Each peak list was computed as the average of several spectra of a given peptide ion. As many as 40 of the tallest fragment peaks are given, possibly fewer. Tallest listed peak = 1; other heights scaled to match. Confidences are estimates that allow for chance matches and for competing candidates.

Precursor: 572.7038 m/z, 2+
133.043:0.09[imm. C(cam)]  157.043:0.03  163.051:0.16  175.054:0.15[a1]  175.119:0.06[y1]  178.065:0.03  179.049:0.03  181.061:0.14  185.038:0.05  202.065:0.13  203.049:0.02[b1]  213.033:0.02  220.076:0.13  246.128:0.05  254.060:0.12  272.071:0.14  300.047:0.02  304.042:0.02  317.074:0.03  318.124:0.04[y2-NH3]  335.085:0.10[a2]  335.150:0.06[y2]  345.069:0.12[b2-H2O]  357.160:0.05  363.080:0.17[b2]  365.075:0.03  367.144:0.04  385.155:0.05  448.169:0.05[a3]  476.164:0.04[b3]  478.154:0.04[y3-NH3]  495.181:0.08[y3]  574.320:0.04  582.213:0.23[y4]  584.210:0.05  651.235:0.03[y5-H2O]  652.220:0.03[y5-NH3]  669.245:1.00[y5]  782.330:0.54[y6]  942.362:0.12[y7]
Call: [+42.0106]-C[+57.0215]C[+57.0215]ISSC[+57.0215]C[+57.0215]R
How sure: 0.99
Alternatives: none
Elemental formula: C40H69N15O16S4
Share of listed intensity explained: 68%
Bonds covered: 7 of 7
Stretches of unproven order: none

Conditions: Species sampled: Homo sapiens. Fragmented using HCD.